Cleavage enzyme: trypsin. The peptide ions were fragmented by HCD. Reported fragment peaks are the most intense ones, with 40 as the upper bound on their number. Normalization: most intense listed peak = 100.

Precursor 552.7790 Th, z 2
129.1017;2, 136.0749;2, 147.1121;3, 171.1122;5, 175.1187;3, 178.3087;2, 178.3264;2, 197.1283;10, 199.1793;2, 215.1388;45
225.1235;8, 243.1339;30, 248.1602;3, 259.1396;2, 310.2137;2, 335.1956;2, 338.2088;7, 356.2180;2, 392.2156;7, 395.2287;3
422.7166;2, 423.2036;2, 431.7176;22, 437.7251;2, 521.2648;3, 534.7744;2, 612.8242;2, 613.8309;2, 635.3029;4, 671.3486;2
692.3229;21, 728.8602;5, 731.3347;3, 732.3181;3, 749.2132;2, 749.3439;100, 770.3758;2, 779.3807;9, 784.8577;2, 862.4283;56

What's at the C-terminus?
K, lysine.

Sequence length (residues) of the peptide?
Its length is 11 residues.

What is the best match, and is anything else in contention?
ELLGGNEGSTK
Chance of being right: 0.99

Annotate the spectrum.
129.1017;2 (y1-H2O), 136.0749;2 (none), 147.1121;3 (y1), 171.1122;5 (LG internal), 175.1187;3 (none), 178.3087;2 (none), 178.3264;2 (none), 197.1283;10 (none), 199.1793;2 (none), 215.1388;45 (a2)
225.1235;8 (b2-H2O), 243.1339;30 (b2), 248.1602;3 (y2), 259.1396;2 (none), 310.2137;2 (none), 335.1956;2 (y3), 338.2088;7 (b3-H2O), 356.2180;2 (b3), 392.2156;7 (y4), 395.2287;3 (b4-H2O)
422.7166;2 (y9-H2O^2), 423.2036;2 (y9-NH3^2), 431.7176;22 (y9^2), 437.7251;2 (none), 521.2648;3 (y5), 534.7744;2 (none), 612.8242;2 (none), 613.8309;2 (none), 635.3029;4 (y6), 671.3486;2 (none)
692.3229;21 (y7), 728.8602;5 (none), 731.3347;3 (y8-H2O), 732.3181;3 (y8-NH3), 749.2132;2 (none), 749.3439;100 (y8), 770.3758;2 (b8), 779.3807;9 (none), 784.8577;2 (none), 862.4283;56 (y9)

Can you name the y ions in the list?
y1, y2, y3, y4, y5, y6, y7, y8 and y9.